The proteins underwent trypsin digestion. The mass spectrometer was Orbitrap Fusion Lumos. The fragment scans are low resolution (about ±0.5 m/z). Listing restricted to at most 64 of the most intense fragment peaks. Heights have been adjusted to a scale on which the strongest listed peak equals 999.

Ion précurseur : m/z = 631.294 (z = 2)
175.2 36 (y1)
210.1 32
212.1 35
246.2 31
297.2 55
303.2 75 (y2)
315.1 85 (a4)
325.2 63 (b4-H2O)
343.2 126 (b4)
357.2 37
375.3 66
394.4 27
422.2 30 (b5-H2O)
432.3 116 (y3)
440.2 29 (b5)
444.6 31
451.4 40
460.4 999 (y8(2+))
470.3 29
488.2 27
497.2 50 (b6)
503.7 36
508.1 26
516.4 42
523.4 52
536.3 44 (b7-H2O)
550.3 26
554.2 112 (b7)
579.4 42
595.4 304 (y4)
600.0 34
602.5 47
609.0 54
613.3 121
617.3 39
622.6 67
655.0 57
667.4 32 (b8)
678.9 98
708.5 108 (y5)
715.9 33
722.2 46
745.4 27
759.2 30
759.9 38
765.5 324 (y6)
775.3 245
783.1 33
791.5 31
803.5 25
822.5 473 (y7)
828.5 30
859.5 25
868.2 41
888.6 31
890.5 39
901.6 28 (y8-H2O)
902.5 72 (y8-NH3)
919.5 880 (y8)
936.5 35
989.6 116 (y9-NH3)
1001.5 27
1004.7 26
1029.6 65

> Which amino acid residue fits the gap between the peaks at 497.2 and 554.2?
Difference 57.0, in line with glycine (G) (residue mass 57.0).

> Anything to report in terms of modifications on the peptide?
Yes. What should be reported: cyclisation to pyroglutamate on the N-terminus.

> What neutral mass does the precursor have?
First m/z − 1.00728, then × 2: 1260.573 Da.

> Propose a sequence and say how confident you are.
(pyro)-QSGSPGGLYEQR [high]

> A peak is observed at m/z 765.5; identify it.
The peak at m/z 765.5 is the ion y6, which here means the last 6 residues (GLYEQR), charge 1+.

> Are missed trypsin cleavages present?
The peptide contains none.